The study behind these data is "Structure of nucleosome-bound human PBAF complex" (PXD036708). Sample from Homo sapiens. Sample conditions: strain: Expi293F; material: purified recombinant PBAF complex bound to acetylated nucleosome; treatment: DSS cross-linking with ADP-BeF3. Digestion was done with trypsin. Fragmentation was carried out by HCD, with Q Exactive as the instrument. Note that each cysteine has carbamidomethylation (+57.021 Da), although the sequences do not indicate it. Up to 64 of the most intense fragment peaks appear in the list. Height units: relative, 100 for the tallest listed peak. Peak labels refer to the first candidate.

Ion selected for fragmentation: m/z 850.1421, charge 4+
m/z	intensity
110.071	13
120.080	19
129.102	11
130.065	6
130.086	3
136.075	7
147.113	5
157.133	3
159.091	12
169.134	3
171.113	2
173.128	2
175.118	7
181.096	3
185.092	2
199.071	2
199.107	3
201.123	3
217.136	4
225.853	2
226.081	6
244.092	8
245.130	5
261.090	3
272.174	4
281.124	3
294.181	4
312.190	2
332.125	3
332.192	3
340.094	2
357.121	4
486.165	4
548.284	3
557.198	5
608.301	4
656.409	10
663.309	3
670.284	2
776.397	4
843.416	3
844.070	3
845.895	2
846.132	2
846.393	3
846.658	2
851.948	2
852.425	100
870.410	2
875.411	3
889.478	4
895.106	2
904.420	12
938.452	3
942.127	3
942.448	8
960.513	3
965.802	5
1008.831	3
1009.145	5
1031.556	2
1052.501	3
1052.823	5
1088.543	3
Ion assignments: 110.071 Imm-H; 120.080 Imm-F; 129.102 y(1)-H2O; 130.086 y(1)-NH3; 136.075 Imm-Y; 147.113 y(1); 159.091 Imm-W; 226.081 b(2)-H2O; 244.092 b(2); 332.125 int(MEA); 357.121 b(3)-H2O; 486.165 b(4)-H2O; 548.284 y(4); 557.198 b(5)-H2O; 663.309 y(5); 670.284 b(6)-H2O; 776.397 y(6); 845.895 parent-NH3^4; 889.478 y(7); 960.513 y(8)
Plausible peptides: {"ENMEAISPLKNGM[+15.9949]VEDWDSFQAILDHTYK": 0.90}
Calculated mass: 3396.5642 Da | Cleavages seen: 7 of 28 | From protein: Actin-like protein 6A (ACTL6A, O96019) | Location: 80-108 | Neutral mass: 3396.539 Da